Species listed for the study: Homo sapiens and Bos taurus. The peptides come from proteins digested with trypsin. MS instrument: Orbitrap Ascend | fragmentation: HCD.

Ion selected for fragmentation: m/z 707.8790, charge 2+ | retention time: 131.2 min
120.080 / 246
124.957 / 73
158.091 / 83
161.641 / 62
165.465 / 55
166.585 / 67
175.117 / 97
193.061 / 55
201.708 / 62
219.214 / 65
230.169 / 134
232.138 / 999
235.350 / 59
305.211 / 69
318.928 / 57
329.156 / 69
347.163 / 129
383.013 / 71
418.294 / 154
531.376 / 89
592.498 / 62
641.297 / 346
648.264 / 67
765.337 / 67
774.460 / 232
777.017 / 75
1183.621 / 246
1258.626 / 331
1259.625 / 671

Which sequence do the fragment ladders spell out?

Converting the precursor at m/z 707.8790 (2+) to neutral mass gives 1413.743 Da.

From a start of water plus a proton (19.018), the y ions read from the C-terminal end:
y1 175.117: +156.099 = R
y2 232.138: +57.021 = G
y3 347.163: +115.025 = D
y5 641.297: +294.134 = perhaps F + F
From the last y ion to the whole peptide (MH+): 773.45 = a gap, not read here

The b ladder begins at 1.007 (a proton) and is read from the N-terminus:
b1 418.294: +417.287 = L/I with the terminal +304.21
b2 531.376: +113.082 = L/I
b4 774.460: +243.084 = tentatively D + Q, or E + N, or G + W, order unknown
b ion 1183.621: +409.161 = a gap, not read here
The last b ion falls 213.12 short of MH+ minus water, which corresponds to tentatively G + R, or N + V, order unknown

So far the sequence reads (+304.21)-LL[243.084 Da][294.134 Da]DGR, with masses in place of the unread parts. L = Leu or Ile.

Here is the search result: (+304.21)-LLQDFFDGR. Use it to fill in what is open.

QD weighs 243.086, for the gap of 243.084.
FF weighs 294.137, for the gap of 294.134.
Whole peptide: calculated 1413.758 Da, measured 1413.743.

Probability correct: 0.99
Peak identities: 175.117 (y_1+) | 232.138 (y_2+) | 347.163 (y_3+) | 641.297 (y_5+) | 418.294 (b_1+) | 531.376 (b_2+) | 774.460 (b_4+) | 1183.621 (b_7+) | 158.091 (y_1-NH3+) | 329.156 (y_3-H2O+) | 120.080 (Imm-F) | 305.211 (whole tag)